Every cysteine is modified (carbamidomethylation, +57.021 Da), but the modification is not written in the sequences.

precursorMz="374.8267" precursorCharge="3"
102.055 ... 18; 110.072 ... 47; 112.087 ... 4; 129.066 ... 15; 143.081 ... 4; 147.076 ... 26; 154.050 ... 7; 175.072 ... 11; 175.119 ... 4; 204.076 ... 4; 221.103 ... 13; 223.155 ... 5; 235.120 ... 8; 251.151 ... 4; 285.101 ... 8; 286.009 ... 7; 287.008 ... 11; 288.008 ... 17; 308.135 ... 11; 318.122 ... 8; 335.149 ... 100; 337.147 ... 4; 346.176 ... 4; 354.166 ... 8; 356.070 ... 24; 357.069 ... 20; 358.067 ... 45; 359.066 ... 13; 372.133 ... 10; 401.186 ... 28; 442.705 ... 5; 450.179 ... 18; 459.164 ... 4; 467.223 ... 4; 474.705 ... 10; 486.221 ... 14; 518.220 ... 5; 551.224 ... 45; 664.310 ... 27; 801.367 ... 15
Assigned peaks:
m/z 175.12: y1
m/z 335.15: y2
m/z 450.18: y3
m/z 551.22: y4
m/z 664.31: y5
m/z 801.37: y6
m/z 401.19: y6^2
m/z 474.71: y7^2
m/z 518.22: y8^2
m/z 175.07: b2
m/z 459.16: b4
m/z 337.15: b6^2
m/z 318.12: y2-NH3
m/z 442.71: y7-CH4SO^2
m/z 486.22: y8-CH4SO^2
m/z 147.08: a2
m/z 223.16: int(HI-CO)
m/z 251.15: int(HI)
m/z 285.10: int(M[+15.9949]H)
m/z 372.13: int(SM[+15.9949]H)
m/z 467.22: int(HITD)
m/z 110.07: imm H
m/z 112.09: imm R-NH3
Potential peptides:
1. SSM[+15.9949]HITDCR (confidence 99%)
Formula: C42H71N15O17S2; Mass error: -1.0 ppm; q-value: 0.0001; Source protein: Ribonuclease pancreatic (RNASE1, Q8SPN5); Location: 101-109; Species: Macaca mulatta; Measured neutral mass: 1121.458 Da; Residues whose order the peaks leave open: none

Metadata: The sample was taken from Macaca mulatta. Sample conditions: material: cerebrospinal fluid. Digested with trypsin. The measurements used Q Exactive as the mass spectrometer and HCD for fragmentation.